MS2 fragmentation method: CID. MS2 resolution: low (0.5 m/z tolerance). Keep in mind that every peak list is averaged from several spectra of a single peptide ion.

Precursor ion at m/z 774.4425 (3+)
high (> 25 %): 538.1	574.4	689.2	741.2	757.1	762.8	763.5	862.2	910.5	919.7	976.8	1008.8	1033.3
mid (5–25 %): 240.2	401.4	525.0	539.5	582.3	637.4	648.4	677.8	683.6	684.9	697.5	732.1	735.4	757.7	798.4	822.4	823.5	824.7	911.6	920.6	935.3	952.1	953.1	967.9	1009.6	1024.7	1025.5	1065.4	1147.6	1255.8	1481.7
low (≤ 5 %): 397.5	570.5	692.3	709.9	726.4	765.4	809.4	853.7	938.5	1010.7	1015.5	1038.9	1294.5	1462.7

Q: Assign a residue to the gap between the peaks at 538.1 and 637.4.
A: The distance between the peaks is 99.3, which fits the residue mass of valine (V), 99.1.

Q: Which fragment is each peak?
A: y3 +LLR = 401.4; y4 +H = 538.1; y5 +V = 637.4; y6 +W = 823.5; y7 +S = 910.5; y10 +VFV = 1255.8; y11++ +I = 684.9; y13++ +II = 798.4; y14++ +Q = 862.2; y15++ +D = 919.7; y16++ +N = 976.8; y17++ +L = 1033.3; y17+++ = 689.2; b2-NH3 = 240.2; b5-NH3 = 582.3; b7-H2O = 822.4; b9-H2O++ = 525.0; b10-H2O = 1147.6; b10-H2O++ = 574.4; b12-H2O++ = 697.5; b16-H2O++ = 952.1; b17-H2O++ = 1008.8; b13-H2O++ or y12++ = 741.2; y7 isotope = 911.6

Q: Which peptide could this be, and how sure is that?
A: QQLNDQIIIVFVSWVHLLR
Assignment confidence: 0.99

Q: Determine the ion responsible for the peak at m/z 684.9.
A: The peak at m/z 684.9 comes from y11++, that is, the last 11 residues (IVFVSWVHLLR), charge 2+.

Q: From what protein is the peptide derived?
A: General negative regulator of transcription subunit 1 (not1, P87112), residues 1581 to 1599.

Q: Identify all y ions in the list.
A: y3, y4, y5, y6, y7, y10, y11, y13, y14, y15, y16 and y17.